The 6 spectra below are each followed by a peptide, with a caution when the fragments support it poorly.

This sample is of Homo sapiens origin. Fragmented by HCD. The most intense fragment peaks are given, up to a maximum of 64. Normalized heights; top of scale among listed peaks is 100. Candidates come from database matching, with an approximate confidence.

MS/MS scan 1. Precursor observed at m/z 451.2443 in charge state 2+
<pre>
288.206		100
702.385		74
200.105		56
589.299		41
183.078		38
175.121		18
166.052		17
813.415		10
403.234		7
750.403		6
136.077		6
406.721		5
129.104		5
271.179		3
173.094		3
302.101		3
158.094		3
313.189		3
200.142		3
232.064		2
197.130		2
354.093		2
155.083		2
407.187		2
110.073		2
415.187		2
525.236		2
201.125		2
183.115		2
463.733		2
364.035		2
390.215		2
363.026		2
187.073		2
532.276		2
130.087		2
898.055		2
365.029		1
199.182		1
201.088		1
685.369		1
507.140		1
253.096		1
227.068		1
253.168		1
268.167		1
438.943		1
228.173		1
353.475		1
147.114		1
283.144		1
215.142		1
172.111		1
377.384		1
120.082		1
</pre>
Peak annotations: 175.121 -> y1 | 288.206 -> y2 | 403.234 -> y3 | 532.276 -> y4 | 589.299 -> y5 | 702.385 -> y6 | 200.105 -> b2 | 313.189 -> b3 | 158.094 -> y1-NH3 | 271.179 -> y2-NH3 | 813.415 -> y7-NH3 | 406.721 -> y7-H2O++ | 183.078 -> b2-NH3 | 172.111 -> a2 | 187.073 -> int GE | 302.101 -> int GED | 415.187 -> int LGED
Peptide: AQLGEDIR (prob. 90%)
Modifications: none
Calculated mass: 900.4665 Da
Error: +8.4 ppm
Explained intensity: 81%

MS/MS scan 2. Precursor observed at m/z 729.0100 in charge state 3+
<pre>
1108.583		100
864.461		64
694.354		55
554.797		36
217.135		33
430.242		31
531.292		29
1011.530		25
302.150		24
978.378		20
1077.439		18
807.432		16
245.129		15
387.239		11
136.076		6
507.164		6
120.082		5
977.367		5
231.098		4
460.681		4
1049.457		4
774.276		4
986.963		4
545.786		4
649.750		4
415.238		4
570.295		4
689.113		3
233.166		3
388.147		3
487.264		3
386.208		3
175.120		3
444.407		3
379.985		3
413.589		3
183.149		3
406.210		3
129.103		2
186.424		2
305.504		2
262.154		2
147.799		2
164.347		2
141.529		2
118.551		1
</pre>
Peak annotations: 175.120 -> y1 | 262.154 -> y2 | 430.242 -> y4 | 531.292 -> y5 | 694.354 -> y6 | 807.432 -> y7 | 864.461 -> y8 | 1011.530 -> y9 | 1108.583 -> y10 | 554.797 -> y10++ | 978.378 -> b11 | 1077.439 -> b12 | 545.786 -> y10-H2O++ | 217.135 -> int PF-CO | 245.129 -> int PF | 302.150 -> int PFG | 415.238 -> int PFGL | 120.082 -> immonium F | 136.076 -> immonium Y
Peptide: GM[Oxidation]GMDPSTAGGVPFGLYTPASR (prob. 45%) or GMGM[Oxidation]DPSTAGGVPFGLYTPASR (prob. 40%)
Organism: Homo sapiens

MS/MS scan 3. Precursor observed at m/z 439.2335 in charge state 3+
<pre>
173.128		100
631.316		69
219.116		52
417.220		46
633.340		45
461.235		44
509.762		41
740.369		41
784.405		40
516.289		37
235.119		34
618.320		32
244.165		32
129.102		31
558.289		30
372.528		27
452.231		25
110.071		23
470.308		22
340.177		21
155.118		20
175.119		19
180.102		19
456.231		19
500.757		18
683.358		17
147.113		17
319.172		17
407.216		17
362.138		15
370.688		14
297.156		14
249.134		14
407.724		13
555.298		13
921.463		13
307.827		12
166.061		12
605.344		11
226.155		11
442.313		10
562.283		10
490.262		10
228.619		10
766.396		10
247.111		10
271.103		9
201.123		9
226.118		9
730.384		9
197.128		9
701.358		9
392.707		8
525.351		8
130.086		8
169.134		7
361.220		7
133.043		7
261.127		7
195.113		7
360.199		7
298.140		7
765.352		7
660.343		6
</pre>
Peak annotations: 175.119 -> y1 | 319.172 -> y3 | 456.231 -> y4 | 228.619 -> y4++ | 555.298 -> y5 | 683.358 -> y6 | 784.405 -> y7 | 392.707 -> y7++ | 921.463 -> y8 | 461.235 -> y8++ | 509.762 -> y9++ | 340.177 -> y9+++ | 558.289 -> y10++ | 372.528 -> y10+++ | 201.123 -> b2 | 633.340 -> b6 | 766.396 -> y7-H2O | 452.231 -> y8-H2O++ | 500.757 -> y9-H2O++ | 490.262 -> b9-H2O++ | 562.283 -> b11-H2O++ | 173.128 -> a2 | 605.344 -> a6 | 195.113 -> int PP | 235.119 -> int PH | 660.343 -> int PPHTQV | 110.071 -> immonium H
Peptide: SLPPHTQVHGSR (prob. 99%)
Modifications: none
Calculated mass: 1314.6793 Da
Error: -0.5 ppm
Explained intensity: 48%
Organism: Homo sapiens

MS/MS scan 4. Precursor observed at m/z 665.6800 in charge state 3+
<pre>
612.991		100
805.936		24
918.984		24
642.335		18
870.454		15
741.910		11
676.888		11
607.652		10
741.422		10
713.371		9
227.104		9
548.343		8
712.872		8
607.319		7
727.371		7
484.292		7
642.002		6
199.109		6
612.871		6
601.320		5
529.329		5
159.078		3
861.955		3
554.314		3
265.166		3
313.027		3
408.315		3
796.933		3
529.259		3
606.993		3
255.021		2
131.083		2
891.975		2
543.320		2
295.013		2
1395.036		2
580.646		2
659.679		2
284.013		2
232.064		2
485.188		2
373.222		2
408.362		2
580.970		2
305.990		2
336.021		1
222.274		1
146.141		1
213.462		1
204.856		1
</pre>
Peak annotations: 373.222 -> y3 | 529.329 -> y4 | 265.166 -> y4++ | 484.292 -> y8++ | 548.343 -> y9++ | 676.888 -> y11++ | 741.422 -> y12++ | 805.936 -> y13++ | 870.454 -> y14++ | 918.984 -> y15++ | 612.991 -> y15+++ | 642.002 -> y16+++ | 159.078 -> b2 | 796.933 -> y13-H2O++ | 131.083 -> a2 | 659.679 -> precursor-H2O+++
Peptide: ASPEEEQEKPILDRPTR (prob. 99%)
Modifications: none
Calculated mass: 1994.0069 Da
Error: +5.7 ppm
Explained intensity: 61%
Organism: Homo sapiens

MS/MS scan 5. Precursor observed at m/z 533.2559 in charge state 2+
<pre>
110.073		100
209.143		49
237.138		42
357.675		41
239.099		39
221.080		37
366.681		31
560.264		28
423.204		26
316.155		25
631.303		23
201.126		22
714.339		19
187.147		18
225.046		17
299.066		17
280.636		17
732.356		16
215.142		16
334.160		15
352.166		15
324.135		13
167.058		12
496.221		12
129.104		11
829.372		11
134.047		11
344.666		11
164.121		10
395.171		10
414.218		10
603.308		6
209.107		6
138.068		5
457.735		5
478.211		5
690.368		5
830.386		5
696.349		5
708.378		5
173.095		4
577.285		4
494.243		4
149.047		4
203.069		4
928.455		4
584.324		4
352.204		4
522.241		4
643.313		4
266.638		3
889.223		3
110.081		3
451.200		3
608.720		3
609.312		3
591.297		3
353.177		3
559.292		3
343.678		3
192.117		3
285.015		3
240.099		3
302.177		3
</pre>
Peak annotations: 134.047 -> y1 | 221.080 -> y2 | 334.160 -> y3 | 643.313 -> y6 | 357.675 -> y7++ | 829.372 -> y8 | 928.455 -> y9 | 237.138 -> b2 | 352.166 -> b3 | 423.204 -> b4 | 560.264 -> b5 | 280.636 -> b5++ | 631.303 -> b6 | 316.155 -> b6++ | 732.356 -> b7 | 366.681 -> b7++ | 203.069 -> y2-H2O | 696.349 -> y7-H2O | 414.218 -> b8-H2O++ | 457.735 -> b9-H2O++ | 209.143 -> a2 | 603.308 -> a6 | 173.095 -> int AT | 187.147 -> int TL-CO | 201.126 -> int LS | 209.107 -> int AH | 215.142 -> int TL | 302.177 -> int TLS | 324.135 -> int DAH | 395.171 -> int DAHA | 110.073 -> immonium H
Peptide: HVDAHATLSD (prob. 99%)
Modifications: none
Calculated mass: 1064.4887 Da
Error: +8.0 ppm
Explained intensity: 72%
Organism: Homo sapiens

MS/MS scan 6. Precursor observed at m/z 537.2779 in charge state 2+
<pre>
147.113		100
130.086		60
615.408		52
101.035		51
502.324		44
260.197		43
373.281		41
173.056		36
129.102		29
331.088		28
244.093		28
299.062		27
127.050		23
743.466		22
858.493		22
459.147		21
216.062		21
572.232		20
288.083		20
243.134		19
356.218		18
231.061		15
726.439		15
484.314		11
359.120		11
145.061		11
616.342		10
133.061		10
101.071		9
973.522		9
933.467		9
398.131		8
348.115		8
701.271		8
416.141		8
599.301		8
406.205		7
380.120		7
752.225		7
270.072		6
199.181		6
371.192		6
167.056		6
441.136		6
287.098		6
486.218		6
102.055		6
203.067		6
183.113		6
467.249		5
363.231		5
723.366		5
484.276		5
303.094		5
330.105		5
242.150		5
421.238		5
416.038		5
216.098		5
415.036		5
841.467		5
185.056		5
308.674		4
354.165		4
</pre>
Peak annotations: 147.113 -> y1 | 260.197 -> y2 | 373.281 -> y3 | 502.324 -> y4 | 615.408 -> y5 | 743.466 -> y6 | 858.493 -> y7 | 973.522 -> y8 | 101.035 -> b1 | 216.062 -> b2 | 331.088 -> b3 | 459.147 -> b4 | 572.232 -> b5 | 701.271 -> b6 | 129.102 -> y1-H2O | 130.086 -> y1-NH3 | 484.314 -> y4-H2O | 726.439 -> y6-NH3 | 363.231 -> y6-H2O++ | 841.467 -> y7-NH3 | 421.238 -> y7-NH3++ | 441.136 -> b4-H2O | 303.094 -> a3 | 203.067 -> int DD-CO | 216.098 -> int DQ-CO | 231.061 -> int DD | 242.150 -> int QL | 243.134 -> int LE | 244.093 -> int DQ | 356.218 -> int LEL | 359.120 -> int DDQ | 371.192 -> int QLE | 484.276 -> int QLEL | 486.218 -> int DQLE | 101.071 -> immonium Q | 102.055 -> immonium E
Peptide: [Carbamyl]-GDDQLELIK (prob. 99%)
Modifications: carbamylation on the N-terminus
Calculated mass: 1072.5401 Da
Error: +1.1 ppm
Explained intensity: 74%